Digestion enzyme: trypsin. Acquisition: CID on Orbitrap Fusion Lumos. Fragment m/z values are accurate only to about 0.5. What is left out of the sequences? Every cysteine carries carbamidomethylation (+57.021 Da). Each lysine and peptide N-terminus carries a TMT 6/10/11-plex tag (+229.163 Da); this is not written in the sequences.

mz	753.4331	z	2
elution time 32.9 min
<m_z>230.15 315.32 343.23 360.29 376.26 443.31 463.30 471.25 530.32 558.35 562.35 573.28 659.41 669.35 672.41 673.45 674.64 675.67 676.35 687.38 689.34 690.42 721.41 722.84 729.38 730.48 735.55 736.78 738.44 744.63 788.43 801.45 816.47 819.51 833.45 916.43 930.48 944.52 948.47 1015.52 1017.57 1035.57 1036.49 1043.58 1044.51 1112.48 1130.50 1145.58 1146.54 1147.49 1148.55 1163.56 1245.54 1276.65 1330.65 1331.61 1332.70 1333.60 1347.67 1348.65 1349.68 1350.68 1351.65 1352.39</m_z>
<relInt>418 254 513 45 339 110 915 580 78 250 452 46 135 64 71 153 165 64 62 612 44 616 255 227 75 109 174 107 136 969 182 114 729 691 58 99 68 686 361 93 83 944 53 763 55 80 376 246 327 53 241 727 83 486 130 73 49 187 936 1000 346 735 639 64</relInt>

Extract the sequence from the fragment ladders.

Precursor m/z 753.4331 at 2+ works out to 1504.852 Da neutral mass.

The y-ion series, read from the C-terminus, with a start of 19.018 (water plus a proton):
y1 376.26: +357.24 = K(+229.16)
y2 463.30: +87.04 = S
y3 562.35: +99.05 = V
y4 690.42: +128.07 = Q
y5 819.51: +129.09 = E
y6 948.47: +128.96 = E
y7 1035.57: +87.10 = S
y8 1163.56: +127.99 = Q
What is left from the last y ion to MH+: 342.30 = L/I with the terminal +229.16

b-ion ladder, read starting at the N-terminus, from a single proton (1.007):
b1 343.23: +342.22 = L/I with the terminal +229.16
b2 471.25: +128.02 = Q
b3 558.35: +87.10 = S
b4 687.38: +129.03 = E
b5 816.47: +129.09 = E
b6 944.52: +128.05 = Q
b7 1043.58: +99.06 = V
b8 1130.50: +86.92 = S
The last b ion falls 357.35 short of MH+ minus water, which corresponds to K(+229.16)

The matching sequence is LQSEEQVSK, which has a calculated mass of 1504.850 Da. The steps do not tell L from I, so the letters chosen there are not shown by the ladders.

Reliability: secure, 99%
Ion assignments:
m/z 315.32: a1
m/z 343.23: b1
m/z 376.26: y1
m/z 443.31: a2
m/z 463.30: y2
m/z 471.25: b2
m/z 530.32: a3
m/z 558.35: b3
m/z 562.35: y3
m/z 573.28: y8-H2O 2+
m/z 659.41: a4
m/z 669.35: b4-H2O
m/z 672.41: y4-H2O
m/z 673.45: y4-NH3
m/z 687.38: b4
m/z 690.42: y4
m/z 744.63: precursor-H2O 2+
m/z 788.43: a5
m/z 801.45: y5-H2O
m/z 816.47: b5
m/z 819.51: y5
m/z 930.48: y6-H2O
m/z 944.52: b6
m/z 948.47: y6
m/z 1015.52: a7
m/z 1017.57: y7-H2O
m/z 1035.57: y7
m/z 1036.49: y7 isotope
m/z 1043.58: b7
m/z 1044.51: b7 isotope
m/z 1112.48: b8-H2O
m/z 1130.50: b8
m/z 1145.58: y8-H2O
m/z 1163.56: y8